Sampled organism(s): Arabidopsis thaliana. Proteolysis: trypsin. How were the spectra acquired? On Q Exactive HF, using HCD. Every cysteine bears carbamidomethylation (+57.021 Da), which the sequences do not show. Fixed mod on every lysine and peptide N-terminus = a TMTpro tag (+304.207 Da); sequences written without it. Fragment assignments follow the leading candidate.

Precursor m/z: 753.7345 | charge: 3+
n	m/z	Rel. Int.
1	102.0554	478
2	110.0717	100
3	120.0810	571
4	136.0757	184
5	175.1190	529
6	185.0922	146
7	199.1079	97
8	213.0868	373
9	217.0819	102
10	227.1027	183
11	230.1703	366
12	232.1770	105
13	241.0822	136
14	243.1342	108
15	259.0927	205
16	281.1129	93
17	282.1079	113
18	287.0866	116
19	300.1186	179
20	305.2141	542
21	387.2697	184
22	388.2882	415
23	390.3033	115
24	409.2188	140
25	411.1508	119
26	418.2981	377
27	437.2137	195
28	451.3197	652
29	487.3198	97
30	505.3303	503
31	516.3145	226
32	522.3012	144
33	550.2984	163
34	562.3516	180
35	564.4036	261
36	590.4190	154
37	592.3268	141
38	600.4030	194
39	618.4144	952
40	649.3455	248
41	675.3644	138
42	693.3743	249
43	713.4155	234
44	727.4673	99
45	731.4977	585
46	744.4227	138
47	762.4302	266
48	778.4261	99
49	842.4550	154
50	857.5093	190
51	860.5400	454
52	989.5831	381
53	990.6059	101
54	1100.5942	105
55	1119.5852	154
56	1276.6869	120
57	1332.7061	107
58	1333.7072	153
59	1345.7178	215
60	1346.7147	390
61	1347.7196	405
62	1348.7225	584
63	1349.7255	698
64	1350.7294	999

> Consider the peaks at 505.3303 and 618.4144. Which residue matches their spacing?
The peaks are 113.0841 apart, matching leucine or isoleucine (L/I) with residue mass 113.0841.

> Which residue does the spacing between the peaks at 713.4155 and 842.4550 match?
The residue matching the gap of 129.0395 is glutamate (E), residue mass 129.0426.

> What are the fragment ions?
{"281.11": "y2 +FN(deam)", "713.42": "y3 +K", "842.46": "y4 +E", "418.30": "b1 +I", "505.33": "b2 +S", "618.41": "b3 +I", "731.50": "b4 +I", "860.54": "b5 +E", "989.58": "b6 +E", "487.32": "b2-H2O", "600.40": "b3-H2O", "390.30": "a1", "590.42": "a3", "282.11": "int PDS-H2O", "300.12": "int PDS", "778.43": "int SEEK", "102.06": "immonium E", "120.08": "immonium F", "305.21": "cleaved tag"}

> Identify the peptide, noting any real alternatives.
ISIIEEPDSEEKFN(deam)
Probability: 99%
Also possible: none found

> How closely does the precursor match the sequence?
Calculated m/z: 753.7344; error: +0.1 ppm.